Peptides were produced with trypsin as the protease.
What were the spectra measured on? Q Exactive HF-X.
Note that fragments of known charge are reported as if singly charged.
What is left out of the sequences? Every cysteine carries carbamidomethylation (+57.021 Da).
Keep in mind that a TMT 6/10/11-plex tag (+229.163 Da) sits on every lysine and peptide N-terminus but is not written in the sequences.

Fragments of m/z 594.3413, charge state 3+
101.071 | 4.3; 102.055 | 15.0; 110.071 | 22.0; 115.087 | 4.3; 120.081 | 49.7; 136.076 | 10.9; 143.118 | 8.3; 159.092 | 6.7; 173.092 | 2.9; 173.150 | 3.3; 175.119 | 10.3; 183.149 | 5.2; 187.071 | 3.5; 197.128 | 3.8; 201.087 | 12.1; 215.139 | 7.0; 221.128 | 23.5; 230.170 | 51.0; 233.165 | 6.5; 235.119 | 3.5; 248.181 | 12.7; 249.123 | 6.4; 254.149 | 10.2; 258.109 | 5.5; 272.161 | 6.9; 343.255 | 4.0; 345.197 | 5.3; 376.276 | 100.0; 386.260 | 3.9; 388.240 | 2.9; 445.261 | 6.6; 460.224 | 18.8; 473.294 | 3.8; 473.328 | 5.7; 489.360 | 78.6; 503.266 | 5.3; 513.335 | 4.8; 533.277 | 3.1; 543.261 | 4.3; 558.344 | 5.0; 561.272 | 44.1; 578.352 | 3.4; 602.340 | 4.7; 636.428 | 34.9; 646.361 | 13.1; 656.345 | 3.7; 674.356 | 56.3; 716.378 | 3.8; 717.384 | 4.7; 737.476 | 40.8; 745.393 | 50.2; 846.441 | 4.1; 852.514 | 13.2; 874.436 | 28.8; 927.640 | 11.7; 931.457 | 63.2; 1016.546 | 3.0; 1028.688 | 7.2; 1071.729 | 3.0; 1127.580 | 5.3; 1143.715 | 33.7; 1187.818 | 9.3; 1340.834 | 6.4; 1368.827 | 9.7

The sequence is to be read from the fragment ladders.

Taking the precursor at m/z 594.3413 with its charge of 3+, we get a neutral mass of 1780.002 Da.

Here is the y series, read from the C-terminus and starting from water plus a proton (19.018):
y1 376.276: +357.258 = K(+229.16)
y2 489.360: +113.084 = L/I
y3 636.428: +147.068 = F
y4 737.476: +101.048 = T
MH+ minus the last y ion: 1043.53 = residues not identified by this step

b ladder as read from the N-terminus, with a proton (1.007) as the base:
b1 345.197: +344.190 = D with the terminal +229.16
b2 460.224: +115.027 = D
b3 561.272: +101.048 = T
b4 674.356: +113.084 = L/I
b5 745.393: +71.037 = A
b6 874.436: +129.043 = E
b7 931.457: +57.021 = G

The complement of y 737.476 lies 113.08 from b 931.457: L/I

Assigned peptide DDTIAEGITFIK, theoretical mass 1780.002 Da. The mass differences alone cannot distinguish L from I.

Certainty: 0.99
Peak labels: 376.276 = y1, 489.360 = y2, 636.428 = y3, 737.476 = y4, 345.197 = b1, 460.224 = b2, 561.272 = b3, 674.356 = b4, 745.393 = b5, 874.436 = b6, 931.457 = b7, 543.261 = b3-H2O, 656.345 = b4-H2O, 1127.580 = b9-H2O, 533.277 = a3, 646.361 = a4, 846.441 = a6, 173.092 = int(AE-CO), 187.071 = int(EG), 197.128 = int(TI-H2O), 201.087 = int(AE), 215.139 = int(TI), 221.128 = int(TF-CO), 249.123 = int(TF), 254.149 = int(GIT-H2O), 258.109 = int(AEG), 272.161 = int(GIT), 102.055 = imm E, 120.081 = imm F, 230.170 = whole tag